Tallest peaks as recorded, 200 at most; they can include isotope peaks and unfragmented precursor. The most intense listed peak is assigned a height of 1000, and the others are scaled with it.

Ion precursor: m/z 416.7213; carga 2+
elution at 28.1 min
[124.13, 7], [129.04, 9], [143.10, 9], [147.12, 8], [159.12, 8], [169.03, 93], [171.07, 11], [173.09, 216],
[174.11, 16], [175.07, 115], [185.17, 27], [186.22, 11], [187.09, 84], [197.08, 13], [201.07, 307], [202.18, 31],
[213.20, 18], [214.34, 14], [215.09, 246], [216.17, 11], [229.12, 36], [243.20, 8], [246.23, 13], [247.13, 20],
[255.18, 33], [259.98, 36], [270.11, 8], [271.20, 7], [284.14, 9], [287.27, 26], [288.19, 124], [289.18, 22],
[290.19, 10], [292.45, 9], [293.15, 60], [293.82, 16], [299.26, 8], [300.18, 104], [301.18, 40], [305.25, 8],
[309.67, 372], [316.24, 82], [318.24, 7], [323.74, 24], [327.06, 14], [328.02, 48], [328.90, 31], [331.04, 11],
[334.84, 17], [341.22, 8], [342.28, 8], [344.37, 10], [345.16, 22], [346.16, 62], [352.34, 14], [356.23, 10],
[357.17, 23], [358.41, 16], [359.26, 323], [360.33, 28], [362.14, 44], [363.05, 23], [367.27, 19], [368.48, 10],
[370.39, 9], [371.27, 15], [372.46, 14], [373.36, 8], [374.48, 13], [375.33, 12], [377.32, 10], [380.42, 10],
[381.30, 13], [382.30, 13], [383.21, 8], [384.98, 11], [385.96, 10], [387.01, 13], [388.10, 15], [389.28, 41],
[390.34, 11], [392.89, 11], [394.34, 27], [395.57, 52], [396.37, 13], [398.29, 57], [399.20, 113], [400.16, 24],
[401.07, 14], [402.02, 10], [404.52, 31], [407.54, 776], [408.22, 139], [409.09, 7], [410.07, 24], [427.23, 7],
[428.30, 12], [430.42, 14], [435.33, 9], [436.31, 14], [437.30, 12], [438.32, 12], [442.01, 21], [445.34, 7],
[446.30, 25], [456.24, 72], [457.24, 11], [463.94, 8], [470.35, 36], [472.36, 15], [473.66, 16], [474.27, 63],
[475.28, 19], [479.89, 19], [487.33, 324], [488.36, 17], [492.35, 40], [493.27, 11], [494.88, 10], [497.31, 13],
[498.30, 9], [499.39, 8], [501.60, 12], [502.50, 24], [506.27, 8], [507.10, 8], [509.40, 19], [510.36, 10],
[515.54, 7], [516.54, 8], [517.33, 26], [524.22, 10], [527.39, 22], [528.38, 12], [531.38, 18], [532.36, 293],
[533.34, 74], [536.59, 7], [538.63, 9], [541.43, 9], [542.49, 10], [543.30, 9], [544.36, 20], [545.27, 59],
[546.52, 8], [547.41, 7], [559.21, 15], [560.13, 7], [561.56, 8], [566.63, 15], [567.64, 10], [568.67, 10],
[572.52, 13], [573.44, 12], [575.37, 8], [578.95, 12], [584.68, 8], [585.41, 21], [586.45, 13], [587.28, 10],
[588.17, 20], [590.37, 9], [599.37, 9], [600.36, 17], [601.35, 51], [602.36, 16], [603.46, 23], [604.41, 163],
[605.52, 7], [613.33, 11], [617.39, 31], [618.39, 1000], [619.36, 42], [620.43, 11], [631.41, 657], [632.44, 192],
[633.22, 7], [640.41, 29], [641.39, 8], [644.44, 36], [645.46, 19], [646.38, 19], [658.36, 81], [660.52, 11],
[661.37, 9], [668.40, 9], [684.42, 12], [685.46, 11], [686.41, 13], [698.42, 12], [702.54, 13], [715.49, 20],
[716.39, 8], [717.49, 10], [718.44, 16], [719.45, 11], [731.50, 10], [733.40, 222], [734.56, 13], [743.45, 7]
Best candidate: VDMQALR [99%]
Elemental formula: C34H61N11O11S
Monoisotopic mass: 831.4273 Da
Precursor error: +0.9 ppm
Matched intensity: 46%
Bond coverage: 6 of 6
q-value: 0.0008
Order not fixed by the main ion series: none
Peaks accounted for: y1 = 175.07, a2 = 187.09, b2 = 215.09, y2 = 288.19, y5^2 = 309.67, b3 = 346.16, y3 = 359.26, y3 isotope = 360.33, prec-H2O^2 = 407.54, b4-H2O = 456.24, b4-H2O isotope = 457.24, y4-NH3 = 470.35, b4 = 474.27, b4 isotope = 475.28, y4 = 487.33, y4 isotope = 488.36, b5 = 545.27, y5-NH3 = 601.35, y5-NH3 isotope = 602.36, y5 = 618.39, y5 isotope = 619.36, b6-H2O = 640.41, b6-H2O isotope = 641.39, b6 = 658.36, y6 = 733.40, y6 isotope = 734.56

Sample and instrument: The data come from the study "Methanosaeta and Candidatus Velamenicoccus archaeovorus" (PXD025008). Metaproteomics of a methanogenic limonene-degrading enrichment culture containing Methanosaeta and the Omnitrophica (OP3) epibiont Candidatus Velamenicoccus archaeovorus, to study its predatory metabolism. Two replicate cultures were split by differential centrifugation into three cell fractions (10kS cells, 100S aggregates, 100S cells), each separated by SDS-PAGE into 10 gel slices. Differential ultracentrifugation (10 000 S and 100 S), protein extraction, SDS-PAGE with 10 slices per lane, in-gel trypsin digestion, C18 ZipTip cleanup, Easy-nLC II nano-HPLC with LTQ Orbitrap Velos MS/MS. Sample conditions: run type: fraction series; organism: Methanosaeta and Candidatus Velamenicoccus archaeovorus (enrichment culture); material: cells; medium: methanogenic medium with limonene as carbon source; extract: 10 000 S pellet (10kS cells); fraction: gel slice 10. Digestion of the proteins employed trypsin. The spectra come from LTQ Orbitrap Velos, and fragmentation was by CID. Fragment masses are of low resolution, good to about 0.5 m/z.